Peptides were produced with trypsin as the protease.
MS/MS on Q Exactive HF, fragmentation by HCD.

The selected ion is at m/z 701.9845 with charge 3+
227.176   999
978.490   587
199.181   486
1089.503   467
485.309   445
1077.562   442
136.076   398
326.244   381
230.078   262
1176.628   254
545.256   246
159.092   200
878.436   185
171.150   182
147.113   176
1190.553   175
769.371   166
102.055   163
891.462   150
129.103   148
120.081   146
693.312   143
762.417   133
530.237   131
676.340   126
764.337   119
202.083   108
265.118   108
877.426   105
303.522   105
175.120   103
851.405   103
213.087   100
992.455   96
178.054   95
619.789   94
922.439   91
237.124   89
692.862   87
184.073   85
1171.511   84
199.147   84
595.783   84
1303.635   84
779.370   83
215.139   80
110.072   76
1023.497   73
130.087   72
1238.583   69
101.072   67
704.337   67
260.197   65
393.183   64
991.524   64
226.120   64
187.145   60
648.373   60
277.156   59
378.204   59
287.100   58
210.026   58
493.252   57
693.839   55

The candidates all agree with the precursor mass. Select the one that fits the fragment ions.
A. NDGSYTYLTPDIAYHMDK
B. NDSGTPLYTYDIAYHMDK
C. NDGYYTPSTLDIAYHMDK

Option A, NDGSYTYLTPDIAYHMDK. Per candidate, the matched b and y ions number 14 for A, 8 for B and 9 for C.

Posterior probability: 0.99
Fragment annotation:
* 147.113 = y1
* 393.183 = y3
* 530.237 = y4
* 693.312 = y5
* 764.337 = y6
* 877.426 = y7
* 992.455 = y8
* 1089.503 = y9
* 545.256 = y9²⁺
* 1190.553 = y10
* 595.783 = y10²⁺
* 1303.635 = y11
* 230.078 = b2
* 287.100 = b3
* 129.103 = y1-H2O
* 130.087 = y1-NH3
* 202.083 = a2
* 378.204 = int. TYL
* 110.072 = imm(H)
* 136.076 = imm(Y)